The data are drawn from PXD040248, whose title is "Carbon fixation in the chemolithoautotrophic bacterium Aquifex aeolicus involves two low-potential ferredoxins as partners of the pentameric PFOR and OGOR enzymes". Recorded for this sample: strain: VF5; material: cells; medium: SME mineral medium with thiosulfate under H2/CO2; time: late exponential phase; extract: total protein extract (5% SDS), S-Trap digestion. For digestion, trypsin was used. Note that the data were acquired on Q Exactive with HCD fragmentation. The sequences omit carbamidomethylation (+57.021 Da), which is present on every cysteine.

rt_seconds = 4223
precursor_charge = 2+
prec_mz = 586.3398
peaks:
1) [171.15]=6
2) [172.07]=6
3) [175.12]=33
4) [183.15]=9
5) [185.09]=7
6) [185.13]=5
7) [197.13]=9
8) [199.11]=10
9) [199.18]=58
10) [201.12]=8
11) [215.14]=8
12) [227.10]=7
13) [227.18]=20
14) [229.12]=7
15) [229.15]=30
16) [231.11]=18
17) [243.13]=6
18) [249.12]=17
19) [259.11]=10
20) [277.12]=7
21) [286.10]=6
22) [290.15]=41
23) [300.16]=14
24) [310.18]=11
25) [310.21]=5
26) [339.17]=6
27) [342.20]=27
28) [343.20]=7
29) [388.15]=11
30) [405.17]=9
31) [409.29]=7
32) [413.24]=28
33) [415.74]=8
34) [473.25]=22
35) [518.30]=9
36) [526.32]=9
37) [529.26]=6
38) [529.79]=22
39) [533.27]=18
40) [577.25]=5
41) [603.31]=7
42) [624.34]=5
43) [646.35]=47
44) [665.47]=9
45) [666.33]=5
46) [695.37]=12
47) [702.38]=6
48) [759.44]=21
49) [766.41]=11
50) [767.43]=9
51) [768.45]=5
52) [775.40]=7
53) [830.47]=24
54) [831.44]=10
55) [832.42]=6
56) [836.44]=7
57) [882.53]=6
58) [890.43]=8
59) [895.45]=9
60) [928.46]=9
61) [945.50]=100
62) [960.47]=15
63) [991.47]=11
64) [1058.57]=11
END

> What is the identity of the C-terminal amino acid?
Arginine (R)

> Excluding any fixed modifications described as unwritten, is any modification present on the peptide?
None.

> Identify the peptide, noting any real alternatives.
IIDAIIKDDR, 0.99

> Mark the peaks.
* 175.12 = y1
* 185.13 = int AI
* 199.18 = a2
* 201.12 = int ID-CO
* 227.18 = b2
* 229.12 = int ID
* 290.15 = y2
* 300.16 = int IDA
* 342.20 = b3
* 388.15 = y3-NH3
* 405.17 = y3
* 413.24 = b4
* 415.74 = y7 2+
* 473.25 = y8 2+
* 526.32 = b5
* 529.79 = y9 2+
* 533.27 = y4
* 646.35 = y5
* 759.44 = y6
* 830.47 = y7
* 882.53 = b8
* 928.46 = y8-NH3
* 945.50 = y8

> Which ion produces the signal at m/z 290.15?
Peak m/z 290.15 -> y2: the last 2 residues (DR), charge 1+.